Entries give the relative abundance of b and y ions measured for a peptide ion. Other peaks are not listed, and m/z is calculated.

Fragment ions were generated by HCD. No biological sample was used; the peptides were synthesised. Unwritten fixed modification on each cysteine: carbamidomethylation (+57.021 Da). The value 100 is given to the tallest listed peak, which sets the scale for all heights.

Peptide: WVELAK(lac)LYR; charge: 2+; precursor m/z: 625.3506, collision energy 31
175.119; 26 = y1
286.155; 30 = b2
338.182; 16 = y2
361.713; 1 = y5²⁺
400.221; 1 = b6²⁺
415.198; 16 = b3
418.255; 1 = y6²⁺
451.266; 11 = y3
456.763; 1 = b7²⁺
528.282; 2 = b4
651.382; 16 = y4
722.420; 29 = y5
799.435; 2 = b6
835.504; 33 = y6
912.519; 1 = b7
964.546; 100 = y7
1063.615; 26 = y8

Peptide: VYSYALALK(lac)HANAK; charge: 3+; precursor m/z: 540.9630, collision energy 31
147.113; 62 = y1
218.150; 8 = y2
263.139; 60 = b2
332.193; 19 = y3
350.171; 8 = b3
370.706; 11 = y6²⁺
427.248; 17 = y7²⁺
462.767; 21 = y8²⁺
519.309; 46 = y9²⁺
554.827; 53 = y10²⁺
584.271; 2 = b5
636.359; 100 = y11²⁺
645.348; 3 = b11²⁺
679.875; 57 = y12²⁺
740.405; 43 = y6
761.407; 30 = y13²⁺
853.489; 53 = y7
924.526; 90 = y8
1037.610; 40 = y9
1108.647; 21 = y10
1271.711; 2 = y11

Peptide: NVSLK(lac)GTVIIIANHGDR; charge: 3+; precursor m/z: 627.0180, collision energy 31
175.119; 31 = y1
214.119; 100 = b2
290.146; 5 = y2
299.638; 2 = y5²⁺
301.151; 20 = b3
335.157; 3 = y6²⁺
336.190; 2 = b6²⁺
347.167; 17 = y3
386.714; 1 = b7²⁺
391.699; 9 = y7²⁺
414.235; 7 = b4
448.241; 10 = y8²⁺
484.226; 37 = y4
504.783; 12 = y9²⁺
598.269; 23 = y5
604.841; 3 = y11²⁺
614.351; 2 = b5
633.352; 36 = y12²⁺
669.306; 67 = y6
671.372; 1 = b6
698.414; 1 = b13²⁺
733.410; 36 = y13²⁺
772.420; 2 = b7
782.390; 90 = y7
789.952; 5 = y14²⁺
833.468; 24 = y15²⁺
852.968; 1 = b16²⁺
871.488; 2 = b8
883.002; 1 = y16²⁺
895.474; 83 = y8
984.572; 1 = b9
1008.559; 73 = y9
1097.656; 1 = b10
1107.627; 20 = y10
1208.675; 9 = y11
1265.696; 46 = y12
1465.812; 4 = y13

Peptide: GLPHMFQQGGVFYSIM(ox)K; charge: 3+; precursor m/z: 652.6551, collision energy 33
147.113; 87 = y1
171.113; 50 = b2
294.148; 72 = y2
405.224; 21 = b4
407.232; 23 = y3
494.264; 76 = y4
536.265; 27 = b5
657.328; 69 = y5
683.333; 43 = b6
804.396; 100 = y6
811.392; 31 = b7
1017.507; 35 = y9
1053.493; 59 = b10

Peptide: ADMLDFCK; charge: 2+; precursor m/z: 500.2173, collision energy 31
147.113; 83 = y1
187.071; 64 = b2
285.123; 3 = y4²⁺
307.143; 80 = y2
318.112; 23 = b3
454.212; 64 = y3
464.699; 4 = y7²⁺
569.239; 100 = y4
682.323; 66 = y5
693.291; 1 = b6
813.363; 23 = y6
928.390; 10 = y7

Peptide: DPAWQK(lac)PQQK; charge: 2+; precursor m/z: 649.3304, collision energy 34
147.113; 45 = y1
213.087; 36 = b2
275.171; 12 = y2
284.124; 60 = b3
470.203; 13 = b4
500.283; 100 = y4
507.772; 5 = y7²⁺
598.262; 13 = b5
700.399; 32 = y5
798.378; 9 = b6
828.457; 19 = y6
1014.537; 29 = y7
1085.574; 18 = y8

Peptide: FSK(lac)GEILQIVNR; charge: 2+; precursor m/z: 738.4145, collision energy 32
175.119; 70 = y1
235.108; 26 = b2
289.162; 43 = y2
388.230; 36 = y3
435.224; 22 = b3
492.245; 8 = b4
501.314; 34 = y4
544.803; 1 = b9²⁺
621.288; 3 = b5
621.364; 3 = y10²⁺
629.373; 69 = y5
734.372; 9 = b6
742.457; 72 = y6
855.541; 59 = y7
984.584; 28 = y8
1041.605; 100 = y9
1241.721; 17 = y10
1328.753; 8 = y11

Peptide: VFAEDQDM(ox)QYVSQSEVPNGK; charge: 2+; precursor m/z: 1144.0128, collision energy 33
147.113; 3 = y1
204.134; 8 = y2
247.144; 7 = b2
318.177; 14 = y3
318.181; 14 = b3
415.230; 100 = y4
514.298; 9 = y5
730.373; 9 = y7
945.464; 18 = y9
1080.430; 5 = b9

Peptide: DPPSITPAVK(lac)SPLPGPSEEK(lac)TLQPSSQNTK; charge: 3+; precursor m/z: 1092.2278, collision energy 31
147.113; 9 = y1
248.160; 7 = y2
362.203; 2 = y3
490.262; 7 = y4
510.256; 2 = b5
539.793; 8 = b10²⁺
577.294; 4 = y5
611.304; 16 = b6
631.835; 4 = b12²⁺
652.346; 9 = y11²⁺
761.379; 100 = y7
813.940; 1 = b16²⁺
857.457; 2 = b17²⁺
873.431; 10 = y15²⁺
878.462; 12 = b9
889.437; 1 = y8
950.468; 31 = y17²⁺
1007.010; 3 = y18²⁺
1078.578; 8 = b10
1086.557; 7 = b20²⁺
1099.053; 4 = y20²⁺
1103.569; 17 = y10
1165.610; 18 = b11
1262.663; 2 = b12
1303.685; 11 = y11
1375.747; 19 = b13
1432.728; 1 = y12
1842.948; 2 = b18
1899.929; 1 = y17
1971.991; 1 = b19